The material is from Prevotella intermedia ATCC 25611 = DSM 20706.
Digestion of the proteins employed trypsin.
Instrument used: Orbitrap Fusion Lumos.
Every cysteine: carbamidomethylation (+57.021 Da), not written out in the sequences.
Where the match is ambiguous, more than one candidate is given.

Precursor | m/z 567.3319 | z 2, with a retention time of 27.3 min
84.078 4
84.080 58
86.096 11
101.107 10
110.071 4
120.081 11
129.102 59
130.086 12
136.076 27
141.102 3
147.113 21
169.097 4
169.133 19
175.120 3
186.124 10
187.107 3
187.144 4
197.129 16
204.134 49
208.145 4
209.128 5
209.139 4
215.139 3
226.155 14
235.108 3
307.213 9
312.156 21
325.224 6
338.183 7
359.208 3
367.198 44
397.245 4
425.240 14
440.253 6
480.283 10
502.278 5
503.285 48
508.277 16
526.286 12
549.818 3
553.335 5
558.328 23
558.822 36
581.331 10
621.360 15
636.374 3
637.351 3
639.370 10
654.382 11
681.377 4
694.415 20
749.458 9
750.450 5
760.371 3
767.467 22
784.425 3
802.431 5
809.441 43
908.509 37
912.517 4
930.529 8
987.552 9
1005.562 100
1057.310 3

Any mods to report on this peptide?
No modifications to list.

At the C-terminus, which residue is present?
The residue is lysine (K).

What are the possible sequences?
KPVDLTIYGK (prob. 99%)

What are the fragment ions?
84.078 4 unassigned
84.080 58 imm. K-NH3
86.096 11 imm. L/I
101.107 10 a1
110.071 4 unassigned
120.081 11 unassigned
129.102 59 y1-H2O
130.086 12 y1-NH3
136.076 27 imm. Y
141.102 3 unassigned
147.113 21 y1
169.097 4 unassigned
169.133 19 PV-CO internal
175.120 3 unassigned
186.124 10 y2-H2O
187.107 3 y2-NH3
187.144 4 LT-CO internal
197.129 16 PV internal
204.134 49 y2
208.145 4 b2-H2O
209.128 5 b2-NH3
209.139 4 unassigned
215.139 3 LT internal
226.155 14 b2
235.108 3 unassigned
307.213 9 b3-H2O
312.156 21 PVD internal
325.224 6 b3
338.183 7 unassigned
359.208 3 unassigned
367.198 44 y3
397.245 4 unassigned
425.240 14 PVDL internal
440.253 6 b4
480.283 10 y4
502.278 5 unassigned
503.285 48 y9^2
508.277 16 unassigned
526.286 12 PVDLT internal
549.818 3 unassigned
553.335 5 b5
558.328 23 parent-H2O^2
558.822 36 parent-NH3^2
581.331 10 y5
621.360 15 unassigned
636.374 3 b6-H2O
637.351 3 b6-NH3
639.370 10 PVDLTI internal
654.382 11 b6
681.377 4 unassigned
694.415 20 y6
749.458 9 b7-H2O
750.450 5 unassigned
760.371 3 unassigned
767.467 22 b7
784.425 3 unassigned
802.431 5 unassigned
809.441 43 y7
908.509 37 y8
912.517 4 b8-H2O
930.529 8 b8
987.552 9 b9
1005.562 100 y9
1057.310 3 unassigned

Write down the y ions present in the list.
y1, y2, y3, y4, y5, y6, y7, y8 and y9.

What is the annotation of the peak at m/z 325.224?
The ion b3 accounts for m/z 325.224: the first 3 residues (KPV), charge 1+.

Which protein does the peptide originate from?
Alpha-2-macroglobulin (CLI71_08720, A0A2A6EEH8), residues 1545 to 1554 (not unique: other genes encoding it, 13).